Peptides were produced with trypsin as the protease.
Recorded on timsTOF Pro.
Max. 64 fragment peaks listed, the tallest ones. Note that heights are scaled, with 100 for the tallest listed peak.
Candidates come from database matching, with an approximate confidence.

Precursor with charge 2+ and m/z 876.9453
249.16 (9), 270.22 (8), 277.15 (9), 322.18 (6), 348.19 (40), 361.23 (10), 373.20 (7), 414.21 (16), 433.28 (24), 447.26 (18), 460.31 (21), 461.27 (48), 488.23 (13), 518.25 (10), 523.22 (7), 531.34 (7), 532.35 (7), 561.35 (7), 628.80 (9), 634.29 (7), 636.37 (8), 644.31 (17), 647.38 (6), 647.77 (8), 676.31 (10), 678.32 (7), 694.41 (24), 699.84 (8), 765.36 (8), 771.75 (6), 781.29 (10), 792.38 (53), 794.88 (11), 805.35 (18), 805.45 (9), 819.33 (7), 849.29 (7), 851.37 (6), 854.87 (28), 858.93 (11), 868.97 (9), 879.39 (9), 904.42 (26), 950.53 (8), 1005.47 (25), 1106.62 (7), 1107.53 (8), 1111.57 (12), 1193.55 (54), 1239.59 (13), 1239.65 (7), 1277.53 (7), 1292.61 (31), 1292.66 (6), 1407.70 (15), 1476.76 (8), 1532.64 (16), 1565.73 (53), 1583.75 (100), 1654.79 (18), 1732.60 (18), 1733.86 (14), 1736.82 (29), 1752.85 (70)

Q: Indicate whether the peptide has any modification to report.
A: No modification to report.

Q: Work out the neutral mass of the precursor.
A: 1751.876 Da [(m/z − 1.00728) × 2].

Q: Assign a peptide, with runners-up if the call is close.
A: YIAIVSTTVETSDPEK
Estimated confidence: near certain, 99%

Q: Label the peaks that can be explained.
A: 1193.55 (y11); 461.27 (b4); 348.19 (b3); 1292.61 (y12); 904.42 (y8); 1005.47 (y9); 433.28 (a4); 805.35 (y7); 488.23 (y4); 676.31 (y6); 249.16 (a2); 277.15 (b2); 373.20 (y3); 647.38 (b6)
Apparently also in the isolation window: VAWGTEC[Carbamidomethyl]QQYAVITK [z=2] - 414.21 (b4); 460.31 (y4); 694.41 (y6); 950.53 (y8); 1239.59 (y10); 1583.75 (y13)